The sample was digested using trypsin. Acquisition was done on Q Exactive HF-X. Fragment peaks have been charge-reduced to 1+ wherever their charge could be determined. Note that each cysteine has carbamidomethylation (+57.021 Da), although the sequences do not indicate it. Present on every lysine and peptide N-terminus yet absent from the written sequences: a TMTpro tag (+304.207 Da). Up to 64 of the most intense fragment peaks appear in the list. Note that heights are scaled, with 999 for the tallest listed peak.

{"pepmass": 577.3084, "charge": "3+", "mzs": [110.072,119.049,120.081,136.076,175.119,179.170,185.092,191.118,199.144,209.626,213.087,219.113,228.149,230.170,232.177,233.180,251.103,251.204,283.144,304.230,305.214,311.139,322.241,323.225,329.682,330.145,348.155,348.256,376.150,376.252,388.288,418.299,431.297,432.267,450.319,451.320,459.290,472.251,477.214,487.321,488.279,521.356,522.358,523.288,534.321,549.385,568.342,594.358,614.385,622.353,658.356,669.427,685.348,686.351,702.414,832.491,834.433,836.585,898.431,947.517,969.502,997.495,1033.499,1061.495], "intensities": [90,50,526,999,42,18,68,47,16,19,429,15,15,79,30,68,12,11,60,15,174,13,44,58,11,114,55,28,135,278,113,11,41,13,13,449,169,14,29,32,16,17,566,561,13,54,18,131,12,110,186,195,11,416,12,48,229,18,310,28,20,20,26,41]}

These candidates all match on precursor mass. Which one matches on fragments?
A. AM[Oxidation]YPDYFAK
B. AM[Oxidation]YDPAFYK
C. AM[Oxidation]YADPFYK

A: AM[Oxidation]YPDYFAK.

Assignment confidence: 99%
Ions assigned: imm F (120.08), imm Y (136.08), int PD-CO (185.09), int FA-CO (191.12), int PD (213.09), int FA (219.11), int YF-CO (283.14), intact tag (305.21), int YF (311.14), a1+ (348.26), int YPD (376.15), b1+ (376.25), y1+ (451.32), b2-CH4SO+ (459.29), y2+ (522.36), b2+ (523.29), b3-CH4SO+ (622.35), a3+ (658.36), y3+ (669.43), b3+ (686.35), y4+ (832.49), b5-CH4SO+ (834.43), b5+ (898.43), y5+ (947.52), b6-CH4SO+ (997.50), a6+ (1033.50), b6+ (1061.50)